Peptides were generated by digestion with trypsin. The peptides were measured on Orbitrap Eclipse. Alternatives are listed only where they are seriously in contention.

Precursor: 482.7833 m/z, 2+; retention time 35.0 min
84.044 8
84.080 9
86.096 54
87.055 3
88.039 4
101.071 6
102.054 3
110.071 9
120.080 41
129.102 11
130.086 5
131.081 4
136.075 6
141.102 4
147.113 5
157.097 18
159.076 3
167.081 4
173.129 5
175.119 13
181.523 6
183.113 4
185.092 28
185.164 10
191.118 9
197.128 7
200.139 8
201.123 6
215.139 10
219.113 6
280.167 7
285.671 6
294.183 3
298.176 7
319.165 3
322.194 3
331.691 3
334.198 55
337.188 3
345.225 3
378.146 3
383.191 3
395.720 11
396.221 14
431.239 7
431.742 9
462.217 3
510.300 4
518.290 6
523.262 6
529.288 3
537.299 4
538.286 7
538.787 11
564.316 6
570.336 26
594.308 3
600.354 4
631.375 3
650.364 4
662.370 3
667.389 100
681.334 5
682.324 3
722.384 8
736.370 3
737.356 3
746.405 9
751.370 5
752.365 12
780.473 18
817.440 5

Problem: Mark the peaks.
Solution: y1 +R 175.119; y3 +GL 345.225; y5 +PQ 570.336; y5²⁺ 285.671; y6 +P 667.389; y6²⁺ 334.198; y7 +L 780.473; b2 +SP 185.092; b3 +L 298.176; y6-NH3 650.364; b2-H2O 167.081; b3-H2O 280.167; a2 157.097; int PQGL 396.221; imm. Q-NH3 84.044; imm. L/I 86.096; imm. Q 101.071

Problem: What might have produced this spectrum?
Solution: SPLPPQGLR (confidence 0.99)